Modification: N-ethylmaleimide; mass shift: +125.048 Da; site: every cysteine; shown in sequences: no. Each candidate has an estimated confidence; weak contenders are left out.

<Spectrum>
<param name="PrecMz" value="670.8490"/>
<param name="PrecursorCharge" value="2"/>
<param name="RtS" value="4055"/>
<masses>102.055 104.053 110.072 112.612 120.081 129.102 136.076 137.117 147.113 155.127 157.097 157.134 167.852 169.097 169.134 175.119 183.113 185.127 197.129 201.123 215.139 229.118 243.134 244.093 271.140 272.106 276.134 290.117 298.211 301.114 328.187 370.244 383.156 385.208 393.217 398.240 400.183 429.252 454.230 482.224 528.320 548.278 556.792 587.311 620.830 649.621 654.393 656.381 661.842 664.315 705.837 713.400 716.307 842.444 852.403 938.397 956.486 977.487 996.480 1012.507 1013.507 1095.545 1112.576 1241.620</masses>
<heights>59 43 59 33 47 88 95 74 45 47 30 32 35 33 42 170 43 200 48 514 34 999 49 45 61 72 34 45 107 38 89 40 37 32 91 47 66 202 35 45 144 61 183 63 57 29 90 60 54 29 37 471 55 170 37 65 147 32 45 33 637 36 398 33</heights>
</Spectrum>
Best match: VEVGNEGQVMLR(+10)
Probability correct: 99%
Elemental formula: C49[13C]6H95N13[15N]4O19S; Calculated monoisotopic mass: 1339.6794 Da; Intensity explained: 74%; Cleavages seen: 11 of 11; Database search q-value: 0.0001; Observed mass: 1339.683 Da
Interpreted peaks:
immonium E 102.055
immonium M 104.053
int. VG-CO 129.102
int. VG 157.097
y1+ 185.127
a2+ 201.123
b2+ 229.118
int. NE 244.093
int. VGN 271.140
y2+ 298.211
int. GNE 301.114
b3+ 328.187
b4+ 385.208
int. EVGN 400.183
y3+ 429.252
b5-NH3+ 482.224
y4+ 528.320
y10-NH3++ 548.278
y10++ 556.792
y5+ 656.381
parent-H2O++ 661.842
y6+ 713.400
y7+ 842.444
y8+ 956.486
y9-NH3+ 996.480
y9+ 1013.507
y10-NH3+ 1095.545
y10+ 1112.576
y11+ 1241.620

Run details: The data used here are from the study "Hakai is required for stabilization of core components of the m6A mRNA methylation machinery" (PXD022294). The sample is from Drosophila melanogaster. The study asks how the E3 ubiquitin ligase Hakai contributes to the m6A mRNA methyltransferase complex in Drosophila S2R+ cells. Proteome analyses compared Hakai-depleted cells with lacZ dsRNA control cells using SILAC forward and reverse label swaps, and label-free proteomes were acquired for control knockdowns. The sample: strain: S2R+; material: cells; silac mix: Hakai knockdown (heavy) vs lacZ control knockdown (light), forward. Peptides were generated by digestion with trypsin. How were the spectra acquired? On Q Exactive Plus, using HCD.